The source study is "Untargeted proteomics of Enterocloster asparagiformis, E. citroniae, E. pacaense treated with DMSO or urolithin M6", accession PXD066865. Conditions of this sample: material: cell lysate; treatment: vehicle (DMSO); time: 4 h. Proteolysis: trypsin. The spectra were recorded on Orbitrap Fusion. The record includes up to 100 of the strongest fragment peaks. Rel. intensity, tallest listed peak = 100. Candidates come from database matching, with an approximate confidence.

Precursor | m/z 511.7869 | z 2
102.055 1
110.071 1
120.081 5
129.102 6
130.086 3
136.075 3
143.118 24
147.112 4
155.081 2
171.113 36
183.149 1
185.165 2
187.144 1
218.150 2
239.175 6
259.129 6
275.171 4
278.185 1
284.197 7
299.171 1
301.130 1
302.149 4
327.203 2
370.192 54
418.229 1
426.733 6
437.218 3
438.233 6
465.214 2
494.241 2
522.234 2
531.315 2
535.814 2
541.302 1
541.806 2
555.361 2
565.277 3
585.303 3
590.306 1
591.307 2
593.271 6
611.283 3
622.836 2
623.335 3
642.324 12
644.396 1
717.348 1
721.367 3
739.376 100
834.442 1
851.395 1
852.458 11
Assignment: AVIPGFYGAK
Match confidence: 99%
Alternatives: none close
Chemical formula: C50H75N11O12; Theoretical neutral mass: 1021.5597 Da; Precursor error: -0.4 ppm; Explained intensity: 83%; Cleavages seen: 8 of 9; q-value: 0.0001; Species: [Clostridium] asparagiforme
Fragment annotation:
120.081,immonium F
129.102,y1-H2O
130.086,y1-NH3
136.075,immonium Y
143.118,a2
147.112,y1
155.081,internal PG
171.113,b2
218.150,y2
275.171,y3
284.197,b3
302.149,internal PGF
370.192,y7++
426.733,y8++
438.233,y4
465.214,internal PGFY
522.234,internal PGFYG
585.303,y5
593.271,internal PGFYGA
642.324,y6
739.376,y7
852.458,y8